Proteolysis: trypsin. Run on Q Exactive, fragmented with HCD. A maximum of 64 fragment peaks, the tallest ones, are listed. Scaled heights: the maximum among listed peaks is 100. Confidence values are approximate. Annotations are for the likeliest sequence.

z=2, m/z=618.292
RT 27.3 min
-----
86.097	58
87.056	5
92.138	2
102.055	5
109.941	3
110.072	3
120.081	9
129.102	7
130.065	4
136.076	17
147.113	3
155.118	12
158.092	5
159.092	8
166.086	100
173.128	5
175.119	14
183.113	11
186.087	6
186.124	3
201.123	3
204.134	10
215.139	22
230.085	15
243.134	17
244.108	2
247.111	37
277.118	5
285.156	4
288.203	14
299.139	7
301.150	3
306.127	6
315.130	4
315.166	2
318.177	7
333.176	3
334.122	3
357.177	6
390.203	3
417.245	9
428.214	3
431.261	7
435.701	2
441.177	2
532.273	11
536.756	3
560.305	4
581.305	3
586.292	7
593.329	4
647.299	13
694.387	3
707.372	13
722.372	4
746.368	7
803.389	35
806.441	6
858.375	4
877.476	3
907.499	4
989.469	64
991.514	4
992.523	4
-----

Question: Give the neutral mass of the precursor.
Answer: Neutral mass: 1234.569 Da; formula: (m/z − 1.00728) × 2.

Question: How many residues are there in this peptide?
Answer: Residues: 10.

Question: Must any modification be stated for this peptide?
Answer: Yes. Modification entry: oxidation on M2.

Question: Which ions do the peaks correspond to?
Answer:
175.119 y1 +R
288.203 y2 +I
417.245 y3 +E
532.273 y4 +D
647.299 y5 +D
746.368 y6 +V
803.389 y7 +G
989.469 y8 +W
247.111 b2 +VM[Oxidation]
158.092 y1-NH3
183.113 b2-CH4SO
586.292 parent-CH4SO^2
215.139 EI-CO internal
243.134 EI internal
244.108 WG internal
306.127 M[Oxidation]W-CO internal
334.122 M[Oxidation]W internal
86.097 immonium L/I
102.055 immonium E
159.092 immonium W

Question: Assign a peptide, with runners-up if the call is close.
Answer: VM[Oxidation]WGVDDEIR
Assignment confidence: high
Further peaks fit a co-eluting peptide: YYNVISYGVR (2+, m/z 617.32): b3 441.177, y5 581.305, y6 694.387, y8 907.499